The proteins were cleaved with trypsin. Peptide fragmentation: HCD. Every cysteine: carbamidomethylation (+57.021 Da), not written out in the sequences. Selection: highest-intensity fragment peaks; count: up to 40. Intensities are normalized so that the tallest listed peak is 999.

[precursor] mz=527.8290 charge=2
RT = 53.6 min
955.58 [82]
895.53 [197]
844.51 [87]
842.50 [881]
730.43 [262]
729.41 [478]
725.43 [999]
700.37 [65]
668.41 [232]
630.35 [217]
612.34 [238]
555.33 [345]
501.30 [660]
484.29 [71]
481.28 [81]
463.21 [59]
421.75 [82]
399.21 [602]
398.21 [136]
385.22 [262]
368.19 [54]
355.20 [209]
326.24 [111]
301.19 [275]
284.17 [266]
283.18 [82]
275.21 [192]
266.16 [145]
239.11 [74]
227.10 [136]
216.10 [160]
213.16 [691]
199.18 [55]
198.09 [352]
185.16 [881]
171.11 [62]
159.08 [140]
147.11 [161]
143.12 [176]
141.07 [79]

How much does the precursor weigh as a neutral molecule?
1053.643 Da, from (m/z − 1.00728) × 2.

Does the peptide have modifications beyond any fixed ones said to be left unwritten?
No, nothing to report.

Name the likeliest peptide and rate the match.
#1 VLLVEPEKK, firm

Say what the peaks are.
147.11 -> y1 | 185.16 -> a2 | 213.16 -> b2 | 227.10 -> internal-EP | 275.21 -> y2 | 326.24 -> b3 | 355.20 -> internal-PEK | 421.75 -> y7 2+ | 501.30 -> y4 | 612.34 -> y5-H2O | 630.35 -> y5 | 729.41 -> y6 | 842.50 -> y7 | 955.58 -> y8
Apparently also in the isolation window: GTGLGLAVTHK (2+), giving 159.08 -> b2 | 216.10 -> b3 | 284.17 -> y2 | 385.22 -> y3 | 484.29 -> y4 | 555.33 -> y5 | 668.41 -> y6 | 725.43 -> y7 | 895.53 -> y9